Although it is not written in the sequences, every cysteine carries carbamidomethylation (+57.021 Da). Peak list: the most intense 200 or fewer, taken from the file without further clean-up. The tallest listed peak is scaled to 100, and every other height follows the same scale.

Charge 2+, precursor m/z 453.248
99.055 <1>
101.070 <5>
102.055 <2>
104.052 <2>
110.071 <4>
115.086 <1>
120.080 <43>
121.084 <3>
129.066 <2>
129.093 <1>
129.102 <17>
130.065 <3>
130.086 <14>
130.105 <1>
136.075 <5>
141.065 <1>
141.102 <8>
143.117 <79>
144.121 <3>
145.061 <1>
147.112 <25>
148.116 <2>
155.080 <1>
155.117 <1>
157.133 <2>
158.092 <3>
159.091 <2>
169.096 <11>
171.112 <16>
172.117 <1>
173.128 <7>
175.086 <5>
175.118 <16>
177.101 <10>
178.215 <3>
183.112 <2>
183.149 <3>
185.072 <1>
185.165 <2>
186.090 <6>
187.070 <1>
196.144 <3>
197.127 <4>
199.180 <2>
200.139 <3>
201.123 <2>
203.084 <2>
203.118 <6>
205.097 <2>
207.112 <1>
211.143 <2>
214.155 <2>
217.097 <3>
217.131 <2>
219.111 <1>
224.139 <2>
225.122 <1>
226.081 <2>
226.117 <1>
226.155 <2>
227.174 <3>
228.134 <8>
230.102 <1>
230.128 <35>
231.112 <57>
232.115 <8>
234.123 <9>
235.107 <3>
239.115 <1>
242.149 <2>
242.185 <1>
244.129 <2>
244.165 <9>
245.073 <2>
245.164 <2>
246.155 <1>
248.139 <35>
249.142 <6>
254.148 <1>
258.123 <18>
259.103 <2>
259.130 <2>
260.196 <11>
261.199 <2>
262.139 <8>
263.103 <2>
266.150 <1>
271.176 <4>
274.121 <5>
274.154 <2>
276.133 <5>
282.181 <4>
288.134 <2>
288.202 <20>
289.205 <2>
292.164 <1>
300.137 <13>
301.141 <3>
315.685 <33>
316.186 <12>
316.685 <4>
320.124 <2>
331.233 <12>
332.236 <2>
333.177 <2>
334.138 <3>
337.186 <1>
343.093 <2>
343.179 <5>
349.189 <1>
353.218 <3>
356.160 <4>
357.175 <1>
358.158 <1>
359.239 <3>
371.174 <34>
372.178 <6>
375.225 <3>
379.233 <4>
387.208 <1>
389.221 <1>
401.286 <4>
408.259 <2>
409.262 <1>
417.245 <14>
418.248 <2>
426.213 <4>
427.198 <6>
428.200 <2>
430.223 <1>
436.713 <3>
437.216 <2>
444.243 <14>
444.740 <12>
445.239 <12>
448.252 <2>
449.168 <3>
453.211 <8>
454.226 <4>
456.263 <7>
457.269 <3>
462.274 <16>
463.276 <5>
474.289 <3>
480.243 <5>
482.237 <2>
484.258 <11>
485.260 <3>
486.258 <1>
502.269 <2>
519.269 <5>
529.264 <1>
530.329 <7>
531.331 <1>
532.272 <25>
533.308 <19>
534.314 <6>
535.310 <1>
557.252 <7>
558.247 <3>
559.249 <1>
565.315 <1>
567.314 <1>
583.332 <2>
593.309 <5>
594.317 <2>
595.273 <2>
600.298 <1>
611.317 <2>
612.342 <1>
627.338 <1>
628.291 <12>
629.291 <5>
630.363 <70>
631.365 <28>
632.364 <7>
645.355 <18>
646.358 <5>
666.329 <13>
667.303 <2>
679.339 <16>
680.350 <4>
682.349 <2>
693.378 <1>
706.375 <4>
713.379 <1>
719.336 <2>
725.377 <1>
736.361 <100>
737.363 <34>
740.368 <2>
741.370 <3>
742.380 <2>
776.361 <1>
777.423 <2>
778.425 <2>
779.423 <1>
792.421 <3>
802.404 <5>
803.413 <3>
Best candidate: QFPAMALK
Reliability: secure, 99%
Formula: C42H68N10O10S
Calculated monoisotopic mass: 904.4841 Da
Share of listed intensity explained: 39%
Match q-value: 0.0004
Organism: Homo sapiens
Peak labels:
a1 101.070
immonium M 104.052
immonium F 120.080
immonium F M+1 121.084
y1-H2O 129.102
y1-NH3 130.086
y1-H2O M+1 130.105
y1 147.112
y1 M+1 148.116
y2-H2O 242.185
a2 248.139
a2 M+1 249.142
b2-H2O 258.123
y2 260.196
y2 M+1 261.199
int AMA 274.121
b2 276.133
int PAM 300.137
int PAM M+1 301.141
y6^2+ 315.685
y6^2+ M+1 316.186
y6^2+ M+2 316.685
y3 331.233
y3 M+1 332.236
b3-NH3 356.160
int PAMA 371.174
int PAMA M+1 372.178
y7^2+ 389.221
b4-H2O 426.213
b4-NH3 427.198
b4-NH3 M+1 428.200
precursor-H2O^2+ 444.243
y4 462.274
y4 M+1 463.276
int PAMAL 484.258
int PAMAL M+1 485.260
int PAMAL M+2 486.258
y5 533.308
y5 M+1 534.314
b5-H2O 557.252
b6-H2O 628.291
b6-H2O M+1 629.291
y6 630.363
y6 M+1 631.365
y6 M+2 632.364
b7-H2O 741.370
y7 777.423
y7 M+1 778.425
y7 M+2 779.423

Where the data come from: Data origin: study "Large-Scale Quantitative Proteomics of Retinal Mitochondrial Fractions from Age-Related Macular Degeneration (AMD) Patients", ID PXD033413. The sample was prepared from Homo sapiens. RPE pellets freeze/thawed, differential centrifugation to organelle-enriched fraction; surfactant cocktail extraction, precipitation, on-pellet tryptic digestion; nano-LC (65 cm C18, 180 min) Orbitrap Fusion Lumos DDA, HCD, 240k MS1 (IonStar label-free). Recorded for this sample: material: retinal pigment epithelium, organelle-enriched fraction; clinical group: early AMD (Minnesota Grading System stage 2). The protein sample was treated with trypsin for digestion. MS instrument: Orbitrap Fusion Lumos.